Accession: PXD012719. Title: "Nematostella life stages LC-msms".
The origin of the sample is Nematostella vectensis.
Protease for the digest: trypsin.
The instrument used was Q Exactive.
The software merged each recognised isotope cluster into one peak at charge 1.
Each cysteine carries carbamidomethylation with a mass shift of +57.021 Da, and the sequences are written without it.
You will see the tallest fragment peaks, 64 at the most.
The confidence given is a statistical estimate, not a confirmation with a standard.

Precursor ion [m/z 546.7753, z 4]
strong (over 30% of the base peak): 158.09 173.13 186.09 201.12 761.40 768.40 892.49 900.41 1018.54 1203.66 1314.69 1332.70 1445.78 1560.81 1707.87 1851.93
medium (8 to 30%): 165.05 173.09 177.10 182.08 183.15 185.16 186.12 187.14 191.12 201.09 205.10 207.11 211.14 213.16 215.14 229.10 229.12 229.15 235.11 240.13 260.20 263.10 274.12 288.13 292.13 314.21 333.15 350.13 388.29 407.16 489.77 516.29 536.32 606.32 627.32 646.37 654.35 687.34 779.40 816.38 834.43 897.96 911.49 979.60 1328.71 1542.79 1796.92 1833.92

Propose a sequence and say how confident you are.
- NAFGSFDLEGKGSIDEEKLK [0.99]

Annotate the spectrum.
158.09 = a2; 173.13 = internal SI-CO; 177.10 = internal FG-CO; 186.09 = b2; 186.12 = internal GK; 201.12 = internal SI; 205.10 = internal FG; 207.11 = internal SF-CO; 229.12 = internal DL; 235.11 = internal SF; 260.20 = y2; 263.10 = internal FD; 274.12 = internal FGS-H2O; 292.13 = internal FGS; 333.15 = b3; 350.13 = internal SFD; 388.29 = y3; 407.16 = internal GSFD; 646.37 = y5; 761.40 = y6; 897.96 = y16++; 1018.54 = y9; 1203.66 = y11; 1314.69 = y12-H2O; 1332.70 = y12; 1445.78 = y13; 1542.79 = y14-H2O; 1560.81 = y14; 1707.87 = y15; 1833.92 = y17-H2O; 1851.93 = y17